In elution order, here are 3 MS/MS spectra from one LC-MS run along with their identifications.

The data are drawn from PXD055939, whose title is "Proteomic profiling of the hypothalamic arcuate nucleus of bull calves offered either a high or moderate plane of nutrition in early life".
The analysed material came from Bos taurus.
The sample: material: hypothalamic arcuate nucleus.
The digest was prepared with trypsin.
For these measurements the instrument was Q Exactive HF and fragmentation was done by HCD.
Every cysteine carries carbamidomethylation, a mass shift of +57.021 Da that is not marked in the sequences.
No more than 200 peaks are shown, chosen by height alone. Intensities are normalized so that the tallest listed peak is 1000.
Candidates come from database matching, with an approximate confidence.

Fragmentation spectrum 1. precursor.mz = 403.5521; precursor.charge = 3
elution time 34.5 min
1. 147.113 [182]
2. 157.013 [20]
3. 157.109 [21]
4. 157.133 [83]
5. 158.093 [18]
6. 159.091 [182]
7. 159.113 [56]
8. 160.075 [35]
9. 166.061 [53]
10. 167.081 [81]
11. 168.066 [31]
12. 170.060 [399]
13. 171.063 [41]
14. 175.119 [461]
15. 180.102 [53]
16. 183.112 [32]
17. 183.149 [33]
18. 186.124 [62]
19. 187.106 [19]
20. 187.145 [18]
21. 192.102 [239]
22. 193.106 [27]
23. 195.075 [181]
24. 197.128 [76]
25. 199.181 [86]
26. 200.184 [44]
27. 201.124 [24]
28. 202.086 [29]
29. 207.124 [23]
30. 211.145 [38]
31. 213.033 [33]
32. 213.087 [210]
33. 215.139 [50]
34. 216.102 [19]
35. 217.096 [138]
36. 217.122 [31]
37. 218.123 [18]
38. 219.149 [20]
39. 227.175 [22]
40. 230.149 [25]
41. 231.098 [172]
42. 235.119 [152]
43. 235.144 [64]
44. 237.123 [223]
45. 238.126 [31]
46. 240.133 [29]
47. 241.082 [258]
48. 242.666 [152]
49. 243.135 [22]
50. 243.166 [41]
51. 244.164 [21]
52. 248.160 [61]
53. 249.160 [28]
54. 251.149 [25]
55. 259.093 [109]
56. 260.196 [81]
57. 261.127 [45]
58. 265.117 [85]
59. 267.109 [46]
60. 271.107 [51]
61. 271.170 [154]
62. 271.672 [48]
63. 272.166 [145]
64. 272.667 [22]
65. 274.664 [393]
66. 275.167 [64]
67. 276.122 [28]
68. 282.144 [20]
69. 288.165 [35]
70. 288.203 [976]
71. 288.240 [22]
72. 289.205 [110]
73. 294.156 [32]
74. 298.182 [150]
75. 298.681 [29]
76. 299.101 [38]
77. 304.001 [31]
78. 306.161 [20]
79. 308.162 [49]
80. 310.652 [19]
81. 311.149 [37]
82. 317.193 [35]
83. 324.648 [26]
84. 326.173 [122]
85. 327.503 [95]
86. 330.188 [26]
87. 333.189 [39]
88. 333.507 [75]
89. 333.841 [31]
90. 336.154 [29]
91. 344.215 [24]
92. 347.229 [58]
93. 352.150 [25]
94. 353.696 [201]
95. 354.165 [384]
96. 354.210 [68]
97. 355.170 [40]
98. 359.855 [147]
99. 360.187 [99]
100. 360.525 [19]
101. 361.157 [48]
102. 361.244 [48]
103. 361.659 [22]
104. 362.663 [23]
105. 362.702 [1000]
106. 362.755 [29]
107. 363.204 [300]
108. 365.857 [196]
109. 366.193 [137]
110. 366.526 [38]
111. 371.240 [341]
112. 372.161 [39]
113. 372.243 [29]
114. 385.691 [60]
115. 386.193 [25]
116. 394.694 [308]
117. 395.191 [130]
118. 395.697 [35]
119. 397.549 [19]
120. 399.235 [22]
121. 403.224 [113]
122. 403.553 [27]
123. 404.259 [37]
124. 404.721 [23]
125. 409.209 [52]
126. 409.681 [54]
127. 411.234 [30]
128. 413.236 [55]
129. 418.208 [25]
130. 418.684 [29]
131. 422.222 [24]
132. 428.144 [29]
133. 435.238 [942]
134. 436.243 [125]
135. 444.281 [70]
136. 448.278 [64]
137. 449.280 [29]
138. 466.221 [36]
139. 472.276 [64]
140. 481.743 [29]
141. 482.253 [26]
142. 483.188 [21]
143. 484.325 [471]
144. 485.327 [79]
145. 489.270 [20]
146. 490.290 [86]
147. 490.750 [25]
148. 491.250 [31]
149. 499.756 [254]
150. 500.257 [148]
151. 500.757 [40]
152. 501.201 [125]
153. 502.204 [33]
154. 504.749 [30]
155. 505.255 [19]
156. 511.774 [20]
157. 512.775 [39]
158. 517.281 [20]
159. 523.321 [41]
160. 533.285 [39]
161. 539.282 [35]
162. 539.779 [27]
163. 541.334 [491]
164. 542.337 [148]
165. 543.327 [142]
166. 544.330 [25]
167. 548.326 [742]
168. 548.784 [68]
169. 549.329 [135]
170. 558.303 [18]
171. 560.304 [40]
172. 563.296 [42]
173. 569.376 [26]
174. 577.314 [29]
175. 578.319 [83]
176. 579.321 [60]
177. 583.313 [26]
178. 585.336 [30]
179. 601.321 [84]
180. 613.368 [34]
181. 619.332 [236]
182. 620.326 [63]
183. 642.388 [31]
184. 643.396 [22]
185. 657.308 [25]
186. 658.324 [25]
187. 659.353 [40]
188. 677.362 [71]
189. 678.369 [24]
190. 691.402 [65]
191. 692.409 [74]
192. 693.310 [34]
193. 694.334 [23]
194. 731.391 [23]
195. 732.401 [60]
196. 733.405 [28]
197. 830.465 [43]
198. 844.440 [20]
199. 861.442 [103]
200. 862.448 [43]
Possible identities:
#1 IPHEFHTSIK (strong)
Chemical formula: C56H85N15O15
Precursor mass error: -0.4 ppm
Marked peaks: {"499.756": "y8^2+", "365.857": "y9^3+", "147.113": "y1", "500.257": "y8^2+ isotope", "366.193": "y9^3+ isotope", "861.442": "y7", "260.196": "y2", "333.507": "y8^3+", "448.278": "y4", "732.401": "y6", "347.229": "y3", "862.448": "y7 isotope", "500.757": "y8^2+ 2nd isotope", "211.145": "b2", "366.526": "y9^3+ 2nd isotope", "466.221": "b8-H2O^2+", "539.282": "y9-H2O^2+", "183.149": "a2", "491.250": "y8-NH3^2+", "333.841": "y8^3+ isotope", "585.336": "y5", "449.280": "y4 isotope", "733.405": "y6 isotope", "403.553": "prec^3+", "539.779": "y9-H2O^2+ isotope", "330.188": "b3-H2O", "490.750": "y8-H2O^2+", "422.222": "y7-H2O^2+", "397.549": "prec-H2O^3+"}

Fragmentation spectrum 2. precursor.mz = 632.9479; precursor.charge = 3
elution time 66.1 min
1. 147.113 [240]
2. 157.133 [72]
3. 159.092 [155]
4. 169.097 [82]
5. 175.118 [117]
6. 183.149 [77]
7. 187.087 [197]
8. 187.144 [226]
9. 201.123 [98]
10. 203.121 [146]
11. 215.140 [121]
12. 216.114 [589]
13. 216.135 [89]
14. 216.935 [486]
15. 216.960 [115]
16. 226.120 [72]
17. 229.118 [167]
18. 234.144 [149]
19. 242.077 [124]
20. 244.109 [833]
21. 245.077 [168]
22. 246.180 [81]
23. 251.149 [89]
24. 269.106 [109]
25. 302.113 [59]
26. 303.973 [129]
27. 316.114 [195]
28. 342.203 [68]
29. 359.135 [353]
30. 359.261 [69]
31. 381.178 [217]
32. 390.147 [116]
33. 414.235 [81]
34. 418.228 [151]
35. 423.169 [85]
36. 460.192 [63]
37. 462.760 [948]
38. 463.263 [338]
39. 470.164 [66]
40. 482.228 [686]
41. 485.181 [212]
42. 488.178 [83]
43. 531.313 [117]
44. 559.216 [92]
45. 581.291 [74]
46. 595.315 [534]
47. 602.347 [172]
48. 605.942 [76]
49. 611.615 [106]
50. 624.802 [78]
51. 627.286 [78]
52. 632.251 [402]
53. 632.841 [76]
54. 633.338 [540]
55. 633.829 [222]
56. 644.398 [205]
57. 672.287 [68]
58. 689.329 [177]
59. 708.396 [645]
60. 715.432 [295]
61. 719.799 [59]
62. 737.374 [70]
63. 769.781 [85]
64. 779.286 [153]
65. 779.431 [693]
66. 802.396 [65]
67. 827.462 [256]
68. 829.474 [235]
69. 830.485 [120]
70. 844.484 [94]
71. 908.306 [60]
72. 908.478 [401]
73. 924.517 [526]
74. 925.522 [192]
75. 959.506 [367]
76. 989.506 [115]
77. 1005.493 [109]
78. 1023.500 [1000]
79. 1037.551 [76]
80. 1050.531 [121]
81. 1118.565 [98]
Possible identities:
#1 HMSEFM[Oxidation]ECNLNELVK (strong)
Chemical formula: C79H125N21O27S3
Precursor mass error: +0.1 ppm
Marked peaks: {"715.432": "y6", "147.113": "y1", "829.474": "y7", "485.181": "b4", "602.347": "y5", "779.286": "b6", "830.485": "y7 isotope", "390.147": "b6^2+", "989.506": "y8", "269.106": "b2", "611.615": "prec-CH4SO^3+", "769.781": "b12^2+", "246.180": "y2", "359.261": "y3"}
Likely co-fragmented peptide: GWDEALLTM[Oxidation]SK/2 at m/z 633.81, with y2 234.144, b2 244.109, b3 359.135, y3 381.178, y4 482.228, b4 488.178, b5 559.216, y5 595.315, y6 708.396, y7 779.431, y8 908.478, y9 1023.500

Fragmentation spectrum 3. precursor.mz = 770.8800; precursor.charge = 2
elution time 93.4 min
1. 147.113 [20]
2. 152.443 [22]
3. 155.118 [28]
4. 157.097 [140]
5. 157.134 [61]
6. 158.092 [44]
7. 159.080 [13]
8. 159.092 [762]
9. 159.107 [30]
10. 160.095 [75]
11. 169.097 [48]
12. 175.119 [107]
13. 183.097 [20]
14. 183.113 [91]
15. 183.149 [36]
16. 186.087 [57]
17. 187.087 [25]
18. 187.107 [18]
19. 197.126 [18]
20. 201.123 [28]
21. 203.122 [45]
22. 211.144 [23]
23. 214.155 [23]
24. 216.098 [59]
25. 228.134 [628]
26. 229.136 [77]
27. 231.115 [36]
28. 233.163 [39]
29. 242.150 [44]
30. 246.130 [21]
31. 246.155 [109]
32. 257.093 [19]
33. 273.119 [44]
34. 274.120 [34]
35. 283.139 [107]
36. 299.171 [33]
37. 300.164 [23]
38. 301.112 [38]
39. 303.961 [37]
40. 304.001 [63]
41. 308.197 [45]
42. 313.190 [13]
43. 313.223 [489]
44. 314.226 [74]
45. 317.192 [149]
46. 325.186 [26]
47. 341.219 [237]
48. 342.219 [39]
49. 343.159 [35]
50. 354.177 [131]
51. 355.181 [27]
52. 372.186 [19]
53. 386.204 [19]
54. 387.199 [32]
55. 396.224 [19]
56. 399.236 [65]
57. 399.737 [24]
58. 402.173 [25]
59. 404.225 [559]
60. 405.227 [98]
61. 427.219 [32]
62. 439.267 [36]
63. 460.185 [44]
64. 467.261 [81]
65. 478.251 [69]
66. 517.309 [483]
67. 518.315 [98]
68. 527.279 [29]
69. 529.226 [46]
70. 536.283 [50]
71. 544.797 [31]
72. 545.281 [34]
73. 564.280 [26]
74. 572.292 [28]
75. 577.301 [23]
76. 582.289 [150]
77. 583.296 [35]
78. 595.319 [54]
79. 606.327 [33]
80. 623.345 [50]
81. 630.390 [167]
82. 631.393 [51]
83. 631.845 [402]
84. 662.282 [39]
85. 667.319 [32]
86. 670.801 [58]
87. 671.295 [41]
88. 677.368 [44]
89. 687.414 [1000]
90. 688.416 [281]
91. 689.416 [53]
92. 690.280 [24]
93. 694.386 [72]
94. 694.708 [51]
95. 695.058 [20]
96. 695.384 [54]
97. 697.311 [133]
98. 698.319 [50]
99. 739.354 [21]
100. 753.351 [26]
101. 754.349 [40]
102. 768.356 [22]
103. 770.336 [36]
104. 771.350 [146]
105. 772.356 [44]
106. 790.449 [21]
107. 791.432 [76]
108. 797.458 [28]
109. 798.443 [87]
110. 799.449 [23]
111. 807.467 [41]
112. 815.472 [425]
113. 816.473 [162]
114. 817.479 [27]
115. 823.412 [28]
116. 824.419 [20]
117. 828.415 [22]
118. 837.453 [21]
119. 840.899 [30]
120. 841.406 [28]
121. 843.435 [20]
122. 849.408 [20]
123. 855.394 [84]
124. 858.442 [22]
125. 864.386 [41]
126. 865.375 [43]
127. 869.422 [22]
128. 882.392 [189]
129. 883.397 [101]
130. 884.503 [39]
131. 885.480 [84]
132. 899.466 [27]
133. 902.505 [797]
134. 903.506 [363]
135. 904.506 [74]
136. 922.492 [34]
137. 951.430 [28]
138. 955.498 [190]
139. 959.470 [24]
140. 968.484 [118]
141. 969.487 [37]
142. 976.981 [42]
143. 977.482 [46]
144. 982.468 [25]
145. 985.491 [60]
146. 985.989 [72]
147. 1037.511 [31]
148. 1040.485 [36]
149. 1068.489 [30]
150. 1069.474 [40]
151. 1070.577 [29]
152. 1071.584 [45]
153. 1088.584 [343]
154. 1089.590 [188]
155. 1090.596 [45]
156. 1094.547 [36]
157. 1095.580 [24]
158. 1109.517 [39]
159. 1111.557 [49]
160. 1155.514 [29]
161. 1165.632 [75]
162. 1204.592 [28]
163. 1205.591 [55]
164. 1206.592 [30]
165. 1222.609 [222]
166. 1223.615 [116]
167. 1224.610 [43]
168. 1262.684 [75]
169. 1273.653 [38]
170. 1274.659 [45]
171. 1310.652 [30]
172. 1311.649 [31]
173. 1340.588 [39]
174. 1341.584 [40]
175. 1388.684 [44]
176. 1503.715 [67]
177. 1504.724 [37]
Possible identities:
#1 VMNDIISTMFNQK (strong)
Chemical formula: C66H109N17O21S2
Precursor mass error: +1.9 ppm
Marked peaks: {"968.484": "y8", "855.394": "y7", "536.283": "y4", "203.122": "a2", "460.185": "b4", "969.487": "y8 isotope", "231.115": "b2", "667.319": "y5", "1311.649": "y11 isotope", "1310.652": "y11", "768.356": "y6", "147.113": "y1", "372.186": "y3-NH3"}
Likely co-fragmented peptide: FIPLSEPAPVPPIPNEQQLAR/3 at m/z 771.76, with y1 175.119, y2 246.155, y7 858.442, y8 955.498, y10 1165.632, y11 1262.684